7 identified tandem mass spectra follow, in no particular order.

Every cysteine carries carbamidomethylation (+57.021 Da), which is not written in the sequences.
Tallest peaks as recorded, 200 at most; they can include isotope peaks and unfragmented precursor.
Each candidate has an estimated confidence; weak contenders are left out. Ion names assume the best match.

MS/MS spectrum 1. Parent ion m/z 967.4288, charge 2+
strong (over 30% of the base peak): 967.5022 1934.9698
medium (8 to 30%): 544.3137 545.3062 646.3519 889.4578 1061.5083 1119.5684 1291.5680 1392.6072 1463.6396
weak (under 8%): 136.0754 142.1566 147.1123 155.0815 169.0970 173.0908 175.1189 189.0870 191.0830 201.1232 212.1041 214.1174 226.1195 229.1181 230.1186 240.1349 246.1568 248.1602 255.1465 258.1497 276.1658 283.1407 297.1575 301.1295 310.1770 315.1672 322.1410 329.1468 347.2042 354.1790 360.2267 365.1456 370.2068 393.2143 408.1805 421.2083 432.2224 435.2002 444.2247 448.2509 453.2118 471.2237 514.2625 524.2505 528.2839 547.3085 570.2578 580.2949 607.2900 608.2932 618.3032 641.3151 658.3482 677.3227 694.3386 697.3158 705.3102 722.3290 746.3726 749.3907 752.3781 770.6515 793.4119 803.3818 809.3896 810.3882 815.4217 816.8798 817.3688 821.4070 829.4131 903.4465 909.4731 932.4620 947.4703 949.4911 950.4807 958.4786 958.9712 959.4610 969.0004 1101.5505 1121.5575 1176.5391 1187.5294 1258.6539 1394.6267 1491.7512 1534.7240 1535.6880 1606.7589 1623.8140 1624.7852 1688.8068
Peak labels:
- 175.12: y1 +R
- 276.17: y2 +T
- 347.20: y3 +A
- 448.25: y4 +T
- 545.31: y5 +P
- 646.35: y6 +T
- 889.46: y8 +GW
- 1061.51: y10 +GD
- 1176.54: y11 +D
- 1291.57: y12 +D
- 1392.61: y13 +T
- 1463.64: y14 +A
- 189.09: b2 +ST
- 471.22: b6
- 528.28: y5-NH3
- 815.42: y7-NH3
- 453.21: b6-H2O
- 524.25: b7-H2O
- 212.10: int GGP
- 226.12: int GPA
- 240.13: int PAA
- 283.14: int GGPA
- 297.16: int GPAA
Ranking:
1. STGGPAATDDGDGWTPTATR [99%]
Mods: none; Bonds covered: 13 of 19; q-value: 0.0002; Organism: Streptomyces rimosus

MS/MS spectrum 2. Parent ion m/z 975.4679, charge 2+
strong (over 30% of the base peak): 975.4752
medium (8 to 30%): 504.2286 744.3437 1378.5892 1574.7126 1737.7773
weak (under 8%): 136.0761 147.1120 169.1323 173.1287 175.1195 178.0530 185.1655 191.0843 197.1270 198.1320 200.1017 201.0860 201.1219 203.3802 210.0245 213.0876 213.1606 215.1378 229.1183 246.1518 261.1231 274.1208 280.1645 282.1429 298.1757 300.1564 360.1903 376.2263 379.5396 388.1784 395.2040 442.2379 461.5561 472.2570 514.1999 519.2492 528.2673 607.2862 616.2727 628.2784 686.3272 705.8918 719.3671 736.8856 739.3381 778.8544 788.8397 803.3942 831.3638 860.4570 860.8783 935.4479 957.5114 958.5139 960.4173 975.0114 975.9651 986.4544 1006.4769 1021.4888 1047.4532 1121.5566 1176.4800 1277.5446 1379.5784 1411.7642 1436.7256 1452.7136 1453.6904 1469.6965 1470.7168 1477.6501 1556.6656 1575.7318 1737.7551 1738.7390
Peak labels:
- 175.12: y1 +R
- 395.20: y3 +GY
- 607.29: y5 +PD
- 744.34: y6 +H
- 960.42: y8 +TD
- 1047.45: y9 +S
- 1277.54: y11 +TE
- 1378.59: y12 +T
- 1477.65: y13 +V
- 739.34: y13²⁺
- 1574.71: y14 +P
- 1737.78: y15 +Y
- 213.16: b2 +LV
- 376.23: b3 +Y
- 778.85: y14-H2O²⁺
- 860.88: y15-NH3²⁺
- 185.17: a2
- 975.48: precursor²⁺
- 169.13: int PV-CO
- 173.13: int VT-CO
- 197.13: int PV
- 201.12: int VT
- 213.09: int PD
- 261.12: int YP
- 280.16: int PVT-H2O
- 298.18: int PVT
- 360.19: int VYP
- 528.27: int PVTTE
- 136.08: imm(Y)
- 198.13: int PV iso1
Ranking:
1. LVYPVTTESTDHPDGYR [99%]
Mods: none; Bonds covered: 11 of 16; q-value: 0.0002; Organism: Streptomyces rimosus

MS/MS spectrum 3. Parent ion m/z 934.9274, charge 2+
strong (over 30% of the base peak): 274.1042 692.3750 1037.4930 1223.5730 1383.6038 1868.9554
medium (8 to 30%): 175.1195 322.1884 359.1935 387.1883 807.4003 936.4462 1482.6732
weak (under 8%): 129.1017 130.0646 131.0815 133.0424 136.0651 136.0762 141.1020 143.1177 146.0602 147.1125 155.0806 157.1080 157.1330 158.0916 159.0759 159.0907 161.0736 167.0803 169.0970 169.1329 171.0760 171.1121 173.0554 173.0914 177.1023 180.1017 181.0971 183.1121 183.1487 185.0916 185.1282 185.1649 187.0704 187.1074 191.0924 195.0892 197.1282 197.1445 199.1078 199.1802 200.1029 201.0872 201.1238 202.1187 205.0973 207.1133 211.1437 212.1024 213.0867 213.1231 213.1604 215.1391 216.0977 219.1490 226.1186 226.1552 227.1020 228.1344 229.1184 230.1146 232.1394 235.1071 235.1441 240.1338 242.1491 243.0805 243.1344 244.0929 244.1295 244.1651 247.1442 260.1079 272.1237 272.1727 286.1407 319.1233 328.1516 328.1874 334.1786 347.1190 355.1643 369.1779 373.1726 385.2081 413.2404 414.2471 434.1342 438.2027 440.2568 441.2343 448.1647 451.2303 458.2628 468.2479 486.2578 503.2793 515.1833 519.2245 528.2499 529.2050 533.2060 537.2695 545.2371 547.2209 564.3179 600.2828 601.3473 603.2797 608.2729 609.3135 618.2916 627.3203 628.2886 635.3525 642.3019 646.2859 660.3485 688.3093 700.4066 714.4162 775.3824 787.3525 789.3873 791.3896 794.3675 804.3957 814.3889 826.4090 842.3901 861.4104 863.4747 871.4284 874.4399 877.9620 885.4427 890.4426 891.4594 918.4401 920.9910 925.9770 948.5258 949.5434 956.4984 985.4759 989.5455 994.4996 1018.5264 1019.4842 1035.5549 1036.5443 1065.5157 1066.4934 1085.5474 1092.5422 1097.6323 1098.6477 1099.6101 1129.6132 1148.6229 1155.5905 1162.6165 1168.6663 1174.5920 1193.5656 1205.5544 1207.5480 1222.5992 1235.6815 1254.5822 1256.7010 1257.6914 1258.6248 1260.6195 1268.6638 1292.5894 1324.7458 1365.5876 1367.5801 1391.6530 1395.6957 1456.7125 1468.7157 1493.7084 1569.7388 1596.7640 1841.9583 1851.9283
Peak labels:
- 175.12: y1 +R
- 322.19: y2 +F
- 451.23: y3 +E
- 564.32: y4 +L
- 635.35: y5 +A
- 692.38: y6 +G
- 807.40: y7 +D
- 1037.49: y9 +TE
- 1223.57: y10 +W
- 1383.60: y11 +C
- 1482.67: y12 +V
- 159.08: b2 +TG
- 274.10: b3 +D
- 387.19: b4 +L
- 486.26: b5 +V
- 646.29: b6 +C
- 157.11: y1-H2O
- 158.09: y1-NH3
- 789.39: y7-H2O
- 918.44: y8-H2O
- 1019.48: y9-H2O
- 1205.55: y10-H2O
- 603.28: y10-H2O²⁺
- 1365.59: y11-H2O
- 369.18: b4-H2O
- 468.25: b5-H2O
- 131.08: a2
- 359.19: a4
- 458.26: a5
- 618.29: a6
- 157.13: int AL-CO
- 173.06: int GD
- 185.13: int AL
- 185.16: int LV-CO
- 201.12: int DL-CO
- 213.16: int LV
- 215.14: int LE-CO
- 229.12: int DL
- 242.15: int GAL
- 243.13: int LE
- 244.09: int DGA
- 260.11: int VC
- 286.14: int GDL
- 319.12: int CW-CO
- 328.19: int DLV
- 347.12: int CW
- 385.21: int GDLV
- 448.16: int CWT
- 133.04: imm(C(cam))
- 159.09: imm(W)
Ranking:
1. TGDLVCWTEDGALEFR [99%]
Mods: only the fixed ones; Bonds covered: 13 of 15; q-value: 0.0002; Organism: Streptomyces rimosus

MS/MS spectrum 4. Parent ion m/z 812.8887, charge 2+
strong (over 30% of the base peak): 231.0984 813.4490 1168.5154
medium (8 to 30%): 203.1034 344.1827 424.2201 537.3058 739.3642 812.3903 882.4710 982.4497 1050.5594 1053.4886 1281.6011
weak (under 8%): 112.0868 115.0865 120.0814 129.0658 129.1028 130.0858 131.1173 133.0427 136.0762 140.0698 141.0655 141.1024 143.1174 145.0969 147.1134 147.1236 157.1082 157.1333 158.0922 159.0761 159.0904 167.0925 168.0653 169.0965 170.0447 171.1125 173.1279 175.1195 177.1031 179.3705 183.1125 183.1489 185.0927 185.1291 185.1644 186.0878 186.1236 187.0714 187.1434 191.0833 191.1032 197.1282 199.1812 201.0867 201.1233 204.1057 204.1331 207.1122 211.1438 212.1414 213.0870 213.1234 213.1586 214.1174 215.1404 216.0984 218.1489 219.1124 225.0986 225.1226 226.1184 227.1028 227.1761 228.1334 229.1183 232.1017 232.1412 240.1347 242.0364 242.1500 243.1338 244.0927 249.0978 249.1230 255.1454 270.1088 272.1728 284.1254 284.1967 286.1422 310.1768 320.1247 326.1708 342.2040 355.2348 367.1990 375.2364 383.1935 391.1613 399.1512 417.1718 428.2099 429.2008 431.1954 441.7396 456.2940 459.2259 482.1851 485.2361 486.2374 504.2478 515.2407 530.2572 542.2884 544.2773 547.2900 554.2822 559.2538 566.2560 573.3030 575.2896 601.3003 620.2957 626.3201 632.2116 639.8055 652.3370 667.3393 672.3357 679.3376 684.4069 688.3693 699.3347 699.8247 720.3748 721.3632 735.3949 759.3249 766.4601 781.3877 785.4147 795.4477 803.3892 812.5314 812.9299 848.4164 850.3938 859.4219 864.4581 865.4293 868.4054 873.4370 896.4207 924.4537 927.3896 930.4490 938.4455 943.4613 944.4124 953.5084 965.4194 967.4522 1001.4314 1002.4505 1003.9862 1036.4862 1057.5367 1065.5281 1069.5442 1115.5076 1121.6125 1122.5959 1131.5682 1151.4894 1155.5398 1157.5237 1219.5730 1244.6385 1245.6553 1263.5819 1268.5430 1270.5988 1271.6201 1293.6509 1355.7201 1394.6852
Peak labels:
- 147.11: y1 +K
- 310.18: y2 +Y
- 367.20: y3 +G
- 424.22: y4 +G
- 537.31: y5 +L
- 652.34: y6 +D
- 739.36: y7 +S
- 868.41: y8 +E
- 982.45: y9 +N
- 1053.49: y10 +A
- 1168.52: y11 +D
- 1281.60: y12 +L
- 1394.69: y13 +I
- 231.10: b2 +TE
- 344.18: b3 +I
- 129.10: y1-H2O
- 130.09: y1-NH3
- 850.39: y8-H2O
- 965.42: y9-NH3
- 1151.49: y11-NH3
- 1263.58: y12-H2O
- 213.09: b2-H2O
- 326.17: b3-H2O
- 554.28: b5-H2O
- 203.10: a2
- 143.12: int LG-CO
- 158.09: int AN-CO
- 159.08: int DA-CO
- 171.11: int LG
- 186.09: int AN
- 187.07: int DA
- 199.18: int IL-CO
- 201.12: int LD-CO
- 215.14: int EI-CO
- 216.10: int NE-CO
- 225.12: int EI-H2O
- 227.18: int IL
- 228.13: int LGG
- 229.12: int LD
- 243.13: int EI
- 244.09: int NE
- 286.14: int DLG
- 342.20: int ILD
- 136.08: imm(Y)
- 204.11: a2 iso1
- 232.10: b2 iso1
Ranking:
1. TEILDANESDLGGYK [99%]
Mods: none; Bonds covered: 13 of 14; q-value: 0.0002; Organism: Streptomyces rimosus

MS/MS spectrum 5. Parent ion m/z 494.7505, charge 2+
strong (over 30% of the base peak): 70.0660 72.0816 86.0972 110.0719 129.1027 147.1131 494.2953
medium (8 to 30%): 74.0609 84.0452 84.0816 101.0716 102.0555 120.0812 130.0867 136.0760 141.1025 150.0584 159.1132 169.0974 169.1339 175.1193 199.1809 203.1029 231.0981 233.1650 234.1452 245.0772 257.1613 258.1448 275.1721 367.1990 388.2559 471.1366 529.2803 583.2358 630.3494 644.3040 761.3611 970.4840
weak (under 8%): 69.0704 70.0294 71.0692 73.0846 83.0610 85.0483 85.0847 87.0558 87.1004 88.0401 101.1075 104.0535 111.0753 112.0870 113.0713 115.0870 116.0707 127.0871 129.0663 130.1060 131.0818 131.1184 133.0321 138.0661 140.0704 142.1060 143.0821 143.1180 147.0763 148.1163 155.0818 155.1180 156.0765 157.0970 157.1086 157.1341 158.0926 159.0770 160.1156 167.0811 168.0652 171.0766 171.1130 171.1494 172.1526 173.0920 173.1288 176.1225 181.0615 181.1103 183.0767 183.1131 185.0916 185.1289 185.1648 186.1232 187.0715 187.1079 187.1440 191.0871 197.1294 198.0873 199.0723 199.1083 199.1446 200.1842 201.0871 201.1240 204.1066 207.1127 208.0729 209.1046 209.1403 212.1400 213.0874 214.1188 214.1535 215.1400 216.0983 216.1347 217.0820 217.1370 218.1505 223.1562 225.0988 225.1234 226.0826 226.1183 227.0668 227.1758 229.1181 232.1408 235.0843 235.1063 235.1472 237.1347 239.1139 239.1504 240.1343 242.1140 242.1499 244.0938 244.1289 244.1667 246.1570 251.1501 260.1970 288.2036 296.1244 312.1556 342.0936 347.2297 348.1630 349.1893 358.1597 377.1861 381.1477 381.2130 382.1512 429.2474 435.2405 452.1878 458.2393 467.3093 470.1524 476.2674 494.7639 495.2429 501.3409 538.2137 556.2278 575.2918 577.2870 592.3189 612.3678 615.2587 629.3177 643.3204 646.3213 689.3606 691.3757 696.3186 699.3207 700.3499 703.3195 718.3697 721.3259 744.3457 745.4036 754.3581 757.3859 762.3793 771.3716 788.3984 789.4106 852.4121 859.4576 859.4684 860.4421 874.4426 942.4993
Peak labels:
- 147.11: y1 +K
- 275.17: y2 +Q
- 388.26: y3 +I
- 501.34: y4 +I
- 745.40: y6 +DE
- 860.44: y7 +D
- 244.09: b2 +QD
- 129.10: y1-H2O
- 130.09: y1-NH3
- 257.16: y2-H2O
- 258.14: y2-NH3
- 612.37: y5-H2O
- 226.08: b2-H2O
- 227.07: b2-NH3
- 342.09: b3-NH3
- 470.15: b4-H2O
- 471.14: b4-NH3
- 583.24: b5-H2O
- 696.32: b6-H2O
- 101.07: a1
- 216.10: a2
- 358.16: int DEI
- 84.05: imm(E-H2O)
- 84.08: imm(K-NH3)
- 86.10: imm(L/I)
- 88.04: imm(D)
- 101.11: imm(K)
- 102.06: imm(E)
- 85.05: imm(E-H2O) iso1
- 85.08: imm(K-NH3) iso1
- 87.10: imm(L/I) iso1
- 130.11: y1-H2O iso1
- 148.12: y1 iso1
Ranking:
1. QDDEIIQK [99%]
Mods: none; Bonds covered: 6 of 7; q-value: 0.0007; Organism: Streptomyces rimosus

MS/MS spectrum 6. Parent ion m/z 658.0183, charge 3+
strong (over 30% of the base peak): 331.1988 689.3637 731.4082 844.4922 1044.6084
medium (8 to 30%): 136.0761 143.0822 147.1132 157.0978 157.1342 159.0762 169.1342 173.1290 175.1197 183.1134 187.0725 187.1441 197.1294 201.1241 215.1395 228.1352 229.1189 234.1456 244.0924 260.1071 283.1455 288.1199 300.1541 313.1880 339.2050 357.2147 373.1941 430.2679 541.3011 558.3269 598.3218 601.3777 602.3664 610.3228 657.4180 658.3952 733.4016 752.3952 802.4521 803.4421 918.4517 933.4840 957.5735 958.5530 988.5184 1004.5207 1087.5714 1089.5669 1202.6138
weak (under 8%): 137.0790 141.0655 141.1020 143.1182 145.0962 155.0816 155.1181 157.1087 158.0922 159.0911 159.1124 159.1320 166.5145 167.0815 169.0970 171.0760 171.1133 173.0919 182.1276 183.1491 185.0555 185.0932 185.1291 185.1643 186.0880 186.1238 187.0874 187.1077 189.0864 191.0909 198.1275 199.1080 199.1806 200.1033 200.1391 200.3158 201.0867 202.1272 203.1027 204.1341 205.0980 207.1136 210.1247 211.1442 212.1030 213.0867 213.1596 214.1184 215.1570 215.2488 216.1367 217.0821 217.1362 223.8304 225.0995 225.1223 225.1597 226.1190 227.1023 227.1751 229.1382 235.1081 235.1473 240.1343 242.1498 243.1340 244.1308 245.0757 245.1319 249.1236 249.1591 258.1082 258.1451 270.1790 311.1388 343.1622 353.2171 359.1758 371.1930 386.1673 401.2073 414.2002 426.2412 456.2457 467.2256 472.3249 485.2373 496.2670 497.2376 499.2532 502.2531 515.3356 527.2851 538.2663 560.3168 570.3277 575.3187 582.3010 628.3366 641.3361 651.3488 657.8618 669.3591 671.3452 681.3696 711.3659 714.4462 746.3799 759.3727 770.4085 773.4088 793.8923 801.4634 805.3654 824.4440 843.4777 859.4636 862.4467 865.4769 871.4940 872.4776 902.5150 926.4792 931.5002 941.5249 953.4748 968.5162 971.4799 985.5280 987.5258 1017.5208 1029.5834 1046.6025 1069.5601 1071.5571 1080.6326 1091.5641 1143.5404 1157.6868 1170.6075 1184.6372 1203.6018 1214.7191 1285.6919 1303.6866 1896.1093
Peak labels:
- 147.11: y1 +K
- 234.15: y2 +S
- 331.20: y3 +P
- 430.27: y4 +V
- 558.33: y5 +Q
- 689.36: y6 +M
- 802.45: y7 +I
- 931.50: y8 +E
- 988.52: y9 +G
- 1089.57: y10 +T
- 1303.69: y12 +TL
- 143.08: b2 +AA
- 371.19: b4 +ID
- 499.25: b6 +AG
- 598.32: b7 +V
- 669.36: b8 +A
- 770.41: b9 +T
- 1170.61: b13
- 216.14: y2-H2O
- 313.19: y3-H2O
- 157.10: y3-H2O²⁺
- 541.30: y5-NH3
- 1071.56: y10-H2O
- 1184.64: y11-H2O
- 1285.69: y12-H2O
- 651.35: b8-H2O
- 752.40: b9-H2O
- 865.48: b10-H2O
- 570.33: a7
- 228.14: int AGV
- 244.09: int DAG
- 288.12: int TGE
- 300.15: int AID
- 343.16: int DAGV
- 359.18: int MQV
- 373.19: int IMQ
- 401.21: int LTGE
- 229.14: int AGV iso1
- 235.15: y2 iso1
Ranking:
1. AAIDAGVATLTGEIMQVPSK [99%]
Mods: none; Bonds covered: 16 of 19; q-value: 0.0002; Organism: Streptomyces rimosus

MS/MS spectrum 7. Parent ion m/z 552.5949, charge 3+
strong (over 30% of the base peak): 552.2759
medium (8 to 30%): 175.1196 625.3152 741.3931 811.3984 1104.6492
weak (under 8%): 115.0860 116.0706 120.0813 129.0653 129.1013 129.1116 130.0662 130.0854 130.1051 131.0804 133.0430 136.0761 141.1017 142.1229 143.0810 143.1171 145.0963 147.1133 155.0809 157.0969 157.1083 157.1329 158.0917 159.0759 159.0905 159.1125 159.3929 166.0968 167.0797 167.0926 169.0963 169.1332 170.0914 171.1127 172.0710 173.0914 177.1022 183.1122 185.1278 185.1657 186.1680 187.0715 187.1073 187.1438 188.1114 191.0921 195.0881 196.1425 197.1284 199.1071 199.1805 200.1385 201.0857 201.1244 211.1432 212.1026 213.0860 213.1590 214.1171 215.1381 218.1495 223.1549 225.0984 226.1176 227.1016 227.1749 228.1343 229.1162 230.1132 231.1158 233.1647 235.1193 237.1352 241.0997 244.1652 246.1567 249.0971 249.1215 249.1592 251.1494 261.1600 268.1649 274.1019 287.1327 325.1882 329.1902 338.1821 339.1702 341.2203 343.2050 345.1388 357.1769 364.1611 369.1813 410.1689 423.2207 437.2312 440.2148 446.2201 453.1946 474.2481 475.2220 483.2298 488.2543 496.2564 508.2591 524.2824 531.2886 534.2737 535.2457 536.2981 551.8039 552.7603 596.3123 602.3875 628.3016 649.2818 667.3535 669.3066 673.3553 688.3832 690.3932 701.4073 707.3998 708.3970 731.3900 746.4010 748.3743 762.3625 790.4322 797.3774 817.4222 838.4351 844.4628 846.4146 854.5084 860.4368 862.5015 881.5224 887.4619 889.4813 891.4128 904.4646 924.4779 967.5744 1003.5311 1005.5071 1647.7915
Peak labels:
- 175.12: y1 +R
- 625.32: y6
- 811.40: y7 +W
- 924.48: y8 +L
- 159.08: b2 +TG
- 274.10: b3 +D
- 345.14: b4 +A
- 157.11: y1-H2O
- 158.09: y1-NH3
- 131.08: a2
- 129.11: imm(R)
- 159.09: imm(W)
Ranking:
1. TGDAQGMALWAGQGHR [90%]
Mods: none; Bonds covered: 7 of 15; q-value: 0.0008; Organism: Streptomyces rimosus

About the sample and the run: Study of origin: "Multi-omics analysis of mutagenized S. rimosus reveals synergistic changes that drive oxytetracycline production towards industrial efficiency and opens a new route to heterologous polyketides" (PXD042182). Sample origin: Streptomyces rimosus subsp. rimosus. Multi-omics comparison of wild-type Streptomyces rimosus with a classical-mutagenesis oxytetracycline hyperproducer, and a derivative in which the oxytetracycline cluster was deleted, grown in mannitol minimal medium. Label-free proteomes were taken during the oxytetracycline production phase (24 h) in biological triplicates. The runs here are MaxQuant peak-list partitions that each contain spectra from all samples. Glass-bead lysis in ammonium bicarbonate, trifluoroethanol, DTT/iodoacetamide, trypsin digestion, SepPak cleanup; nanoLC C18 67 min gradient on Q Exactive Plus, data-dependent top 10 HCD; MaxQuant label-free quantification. Digest: trypsin. Processing: isotope clusters collapsed and converted to charge 1; other peaks left as measured.